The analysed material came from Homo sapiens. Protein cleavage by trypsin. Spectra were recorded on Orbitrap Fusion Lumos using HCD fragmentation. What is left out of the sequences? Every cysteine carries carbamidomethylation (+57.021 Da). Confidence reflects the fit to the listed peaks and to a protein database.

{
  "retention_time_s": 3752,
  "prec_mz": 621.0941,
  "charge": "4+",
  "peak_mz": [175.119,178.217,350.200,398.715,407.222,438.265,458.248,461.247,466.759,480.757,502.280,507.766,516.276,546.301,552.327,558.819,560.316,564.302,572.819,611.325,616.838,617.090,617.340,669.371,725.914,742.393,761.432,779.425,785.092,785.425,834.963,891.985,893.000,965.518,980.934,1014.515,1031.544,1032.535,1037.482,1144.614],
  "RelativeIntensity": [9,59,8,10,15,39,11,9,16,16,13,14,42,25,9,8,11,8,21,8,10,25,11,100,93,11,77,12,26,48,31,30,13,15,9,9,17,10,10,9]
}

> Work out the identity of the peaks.
175.119: y1 +R | 438.265: y7^2 | 546.301: y9^2 +TD | 669.371: y11^2 +VF | 725.914: y12^2 +I | 761.432: y13^2 +A | 834.963: y14^2 +F | 891.985: y15^2 +N | 965.518: y16^2 +F | 742.393: y19^3 +GTH | 785.092: y20^3 +K | 552.327: b5 | 350.200: b6^2 +F | 407.222: b7^2 +N | 480.757: b8^2 +F | 1031.544: b9 +A | 516.276: b9^2 | 572.819: b10^2 +I | 611.325: y10-NH3^2 | 1014.515: b9-NH3 | 507.766: b9-NH3^2 | 564.302: b10-NH3^2 | 616.838: precursor-NH3^4 | 617.090: precursor-NH3^4 13C | 617.340: precursor-NH3^4 13C2 | 785.425: y20^3 13C

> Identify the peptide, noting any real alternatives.
KKGTHFNFAIVFTDVKRPGYR
Estimated confidence: 99%